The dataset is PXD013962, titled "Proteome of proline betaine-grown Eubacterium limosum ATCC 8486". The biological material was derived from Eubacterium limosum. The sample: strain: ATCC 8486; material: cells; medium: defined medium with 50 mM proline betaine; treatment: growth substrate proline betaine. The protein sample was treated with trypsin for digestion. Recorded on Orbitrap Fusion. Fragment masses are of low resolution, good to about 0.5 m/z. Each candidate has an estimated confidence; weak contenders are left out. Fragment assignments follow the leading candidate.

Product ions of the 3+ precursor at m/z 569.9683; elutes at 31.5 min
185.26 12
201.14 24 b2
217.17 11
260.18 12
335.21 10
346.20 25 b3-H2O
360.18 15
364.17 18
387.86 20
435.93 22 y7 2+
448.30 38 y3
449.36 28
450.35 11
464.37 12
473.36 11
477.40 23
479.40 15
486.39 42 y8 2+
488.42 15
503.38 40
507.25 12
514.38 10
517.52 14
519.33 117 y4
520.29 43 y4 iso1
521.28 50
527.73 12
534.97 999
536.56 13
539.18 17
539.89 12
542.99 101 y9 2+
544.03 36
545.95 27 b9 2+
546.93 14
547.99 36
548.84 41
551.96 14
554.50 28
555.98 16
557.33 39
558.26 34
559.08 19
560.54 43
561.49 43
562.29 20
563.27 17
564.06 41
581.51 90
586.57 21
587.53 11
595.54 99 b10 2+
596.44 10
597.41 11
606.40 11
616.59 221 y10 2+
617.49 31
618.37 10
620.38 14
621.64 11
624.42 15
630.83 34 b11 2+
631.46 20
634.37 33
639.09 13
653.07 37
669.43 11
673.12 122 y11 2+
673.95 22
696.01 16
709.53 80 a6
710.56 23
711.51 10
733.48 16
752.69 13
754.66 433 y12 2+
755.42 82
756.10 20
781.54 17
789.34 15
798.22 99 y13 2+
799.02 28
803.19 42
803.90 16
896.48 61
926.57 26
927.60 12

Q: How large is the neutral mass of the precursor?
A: From (m/z − 1.00728) × 3 we get 1706.883 Da.

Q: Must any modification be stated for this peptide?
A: Modified: yes (carbamidomethylation on C13).

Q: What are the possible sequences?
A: LSYLFITHDVALC[+57.0215]R
P(correct): 99%

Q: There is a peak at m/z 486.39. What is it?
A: m/z 486.39: y8 2+, the last 8 residues (THDVALCR), charge 2+.

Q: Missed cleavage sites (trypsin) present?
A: Missed cleavages: none.